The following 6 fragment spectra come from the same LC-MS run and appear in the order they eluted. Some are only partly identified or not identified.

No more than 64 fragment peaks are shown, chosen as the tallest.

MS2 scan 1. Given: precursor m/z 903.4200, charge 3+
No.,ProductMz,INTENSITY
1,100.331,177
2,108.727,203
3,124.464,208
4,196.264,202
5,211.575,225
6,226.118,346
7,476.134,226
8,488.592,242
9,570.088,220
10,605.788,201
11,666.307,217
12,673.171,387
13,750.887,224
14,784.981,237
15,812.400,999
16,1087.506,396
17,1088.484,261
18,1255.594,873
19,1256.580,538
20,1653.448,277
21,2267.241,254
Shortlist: {"RAAEQQQPQDGAATPAPQTGGQEN(+0.98)KE": 0.20, "RAAEQQQPQ(+0.98)DGAATPAPQTGGQENKE": 0.15, "RAAEQQQPQDGAATPAPQ(+0.98)TGGQENKE": 0.10, "RAAEQQQPQDGAATPAPQTGGQ(+0.98)ENKE": 0.10}
Fragment matches under the best match:
1088.484 → y10
1256.580 → y12
812.400 → b7

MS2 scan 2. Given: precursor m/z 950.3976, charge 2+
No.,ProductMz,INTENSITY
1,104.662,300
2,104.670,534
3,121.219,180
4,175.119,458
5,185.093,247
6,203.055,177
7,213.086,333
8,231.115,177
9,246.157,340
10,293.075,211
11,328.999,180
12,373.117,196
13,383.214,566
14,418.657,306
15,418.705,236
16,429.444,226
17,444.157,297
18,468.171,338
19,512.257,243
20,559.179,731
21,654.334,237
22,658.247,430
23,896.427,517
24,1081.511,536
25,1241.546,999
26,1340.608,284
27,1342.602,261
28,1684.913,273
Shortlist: {"DPDC(+57.02)AVC(+57.02)GQGGQAAEHAR picked at isotope +1": 0.99}
Mods: carbamidomethylation on C4 and carbamidomethylation on C7
Backbone bonds with an ion: 10 of 17
Fragment matches:
175.119 → y1
246.157 → y2
383.214 → y3
512.257 → y4
654.334 → y6
896.427 → y9
1081.511 → y11
1241.546 → y12
1340.608 → y13
213.086 → b2
559.179 → b5
658.247 → b6
185.093 → a2
373.117 → internal PDC(+57.02)
444.157 → internal PDC(+57.02)A

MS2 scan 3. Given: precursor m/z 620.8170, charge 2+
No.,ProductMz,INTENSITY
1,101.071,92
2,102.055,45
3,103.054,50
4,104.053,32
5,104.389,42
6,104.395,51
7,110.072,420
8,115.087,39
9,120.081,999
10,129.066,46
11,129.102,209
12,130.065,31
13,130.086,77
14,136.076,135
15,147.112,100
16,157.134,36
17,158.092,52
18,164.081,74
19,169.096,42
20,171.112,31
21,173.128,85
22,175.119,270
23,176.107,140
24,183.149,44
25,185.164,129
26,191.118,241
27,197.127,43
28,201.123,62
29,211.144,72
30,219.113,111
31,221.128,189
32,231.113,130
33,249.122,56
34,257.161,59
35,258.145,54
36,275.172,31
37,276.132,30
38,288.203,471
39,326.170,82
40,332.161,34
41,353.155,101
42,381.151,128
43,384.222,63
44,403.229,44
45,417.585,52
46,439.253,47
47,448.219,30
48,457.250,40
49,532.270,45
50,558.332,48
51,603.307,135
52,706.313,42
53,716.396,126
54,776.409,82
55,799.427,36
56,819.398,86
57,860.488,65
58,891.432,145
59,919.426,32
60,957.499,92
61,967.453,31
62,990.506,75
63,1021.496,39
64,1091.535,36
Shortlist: {"FTVDSMQAAIR picked at isotope +2": 0.99}
Mods: none
Backbone bonds with an ion: 7 of 10
Fragment matches:
175.119 → y1
288.203 → y2
558.332 → y5
776.409 → y7
891.432 → y8
990.506 → y9
1091.535 → y10
249.122 → b2
158.092 → y1-17
231.113 → b2-18
221.128 → a2
384.222 → internal QAAI
101.071 → imm. Q
104.053 → imm. M
120.081 → imm. F

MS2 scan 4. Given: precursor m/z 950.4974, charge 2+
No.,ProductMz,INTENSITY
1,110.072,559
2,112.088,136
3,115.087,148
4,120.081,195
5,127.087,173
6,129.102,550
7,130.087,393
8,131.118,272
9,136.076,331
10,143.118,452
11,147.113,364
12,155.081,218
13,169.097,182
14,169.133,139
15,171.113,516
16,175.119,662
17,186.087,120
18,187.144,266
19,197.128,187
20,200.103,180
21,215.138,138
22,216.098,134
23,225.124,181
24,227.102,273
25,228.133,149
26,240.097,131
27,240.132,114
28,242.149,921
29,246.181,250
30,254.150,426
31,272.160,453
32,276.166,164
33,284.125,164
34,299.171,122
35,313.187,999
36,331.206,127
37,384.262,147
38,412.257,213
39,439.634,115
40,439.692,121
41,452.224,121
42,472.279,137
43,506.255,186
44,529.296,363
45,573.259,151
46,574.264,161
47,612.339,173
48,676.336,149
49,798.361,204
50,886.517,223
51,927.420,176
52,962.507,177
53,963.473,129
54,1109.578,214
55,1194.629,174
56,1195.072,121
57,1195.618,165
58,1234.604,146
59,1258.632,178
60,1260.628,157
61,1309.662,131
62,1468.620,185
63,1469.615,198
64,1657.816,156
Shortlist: {"IQAVLDHGQFIM(+15.99)GPEVK picked at isotope +2": 0.99}
Mods: oxidation on M12
Backbone bonds with an ion: 11 of 16
Fragment matches:
147.113 → y1
246.181 → y2
472.279 → y4
529.296 → y5
676.336 → y6
1258.632 → y11
242.149 → b2
313.187 → b3
412.257 → b4
962.507 → b9
1109.578 → b10
129.102 → y1-18
130.087 → y1-17
612.339 → y6-64
1194.629 → y11-64
1309.662 → y12-64
225.124 → b2-17
384.262 → a4
284.125 → internal GPE
299.171 → internal QAV
110.072 → imm. H
120.081 → imm. F

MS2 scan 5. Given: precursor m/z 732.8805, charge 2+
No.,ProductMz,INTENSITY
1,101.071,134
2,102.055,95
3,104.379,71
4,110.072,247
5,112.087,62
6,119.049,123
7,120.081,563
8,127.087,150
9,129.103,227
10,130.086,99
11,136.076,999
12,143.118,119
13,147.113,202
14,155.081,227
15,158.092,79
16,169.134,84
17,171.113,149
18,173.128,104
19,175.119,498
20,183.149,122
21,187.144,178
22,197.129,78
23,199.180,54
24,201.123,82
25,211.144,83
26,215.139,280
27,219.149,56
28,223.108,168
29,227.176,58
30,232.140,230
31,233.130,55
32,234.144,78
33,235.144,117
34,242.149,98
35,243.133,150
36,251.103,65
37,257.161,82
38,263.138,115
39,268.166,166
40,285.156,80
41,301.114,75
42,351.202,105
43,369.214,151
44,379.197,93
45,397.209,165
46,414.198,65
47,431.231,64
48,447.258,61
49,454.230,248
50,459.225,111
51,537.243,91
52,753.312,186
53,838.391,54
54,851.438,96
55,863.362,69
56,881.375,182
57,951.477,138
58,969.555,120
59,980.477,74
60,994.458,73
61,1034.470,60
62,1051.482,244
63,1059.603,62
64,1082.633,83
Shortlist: {"ELLQETFNTVNR picked at isotope +1": 0.55}
Fragment matches:
175.119 → y1
851.438 → y7
980.477 → y8
243.133 → b2
158.092 → y1-17
102.055 → a1
215.139 → a2
101.071 → imm. Q
112.087 → imm. R-17
120.081 → imm. F

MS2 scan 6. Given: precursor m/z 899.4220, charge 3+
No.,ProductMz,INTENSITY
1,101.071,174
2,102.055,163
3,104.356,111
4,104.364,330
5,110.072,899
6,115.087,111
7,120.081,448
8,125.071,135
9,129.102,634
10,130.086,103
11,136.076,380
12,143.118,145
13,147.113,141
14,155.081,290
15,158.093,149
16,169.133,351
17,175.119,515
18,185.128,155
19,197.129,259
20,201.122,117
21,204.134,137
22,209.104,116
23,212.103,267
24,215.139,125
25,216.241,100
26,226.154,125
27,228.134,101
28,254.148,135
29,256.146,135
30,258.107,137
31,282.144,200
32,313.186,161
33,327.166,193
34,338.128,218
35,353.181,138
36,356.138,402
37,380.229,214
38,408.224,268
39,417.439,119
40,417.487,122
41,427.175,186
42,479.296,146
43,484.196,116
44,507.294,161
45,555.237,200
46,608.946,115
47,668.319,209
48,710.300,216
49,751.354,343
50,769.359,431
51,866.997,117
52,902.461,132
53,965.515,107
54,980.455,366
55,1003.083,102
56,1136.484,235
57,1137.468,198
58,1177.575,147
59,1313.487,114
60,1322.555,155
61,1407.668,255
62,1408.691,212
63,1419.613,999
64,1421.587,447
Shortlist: {"SMHAGALTPGGPVVPWGSGNHC(+57.02)AMFR picked at isotope +2": 0.90}
Mods: carbamidomethylation on C22
Backbone bonds with an ion: 11 of 25
Fragment matches:
175.119 → y1
1136.484 → y10
1322.555 → y11
1419.613 → y12
710.300 → y12^2
356.138 → b3
427.175 → b4
484.196 → b5
555.237 → b6
668.319 → b7
769.359 → b8
980.455 → b11
158.093 → y1-17
338.128 → b3-18
751.354 → b8-18
155.081 → internal PG
169.133 → internal PV-28
185.128 → internal AL
197.129 → internal PV
209.104 → internal HA
212.103 → internal PGG
215.139 → internal LT
254.148 → internal GPV
313.186 → internal AGAL
408.224 → internal PGGPV
507.294 → internal PGGPVV
110.072 → imm. H
120.081 → imm. F

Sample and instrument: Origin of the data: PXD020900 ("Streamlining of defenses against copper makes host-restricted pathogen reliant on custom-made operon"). The sample was sourced from Bordetella bronchiseptica. Cleavage enzyme: trypsin. What were the spectra measured on? Q Exactive.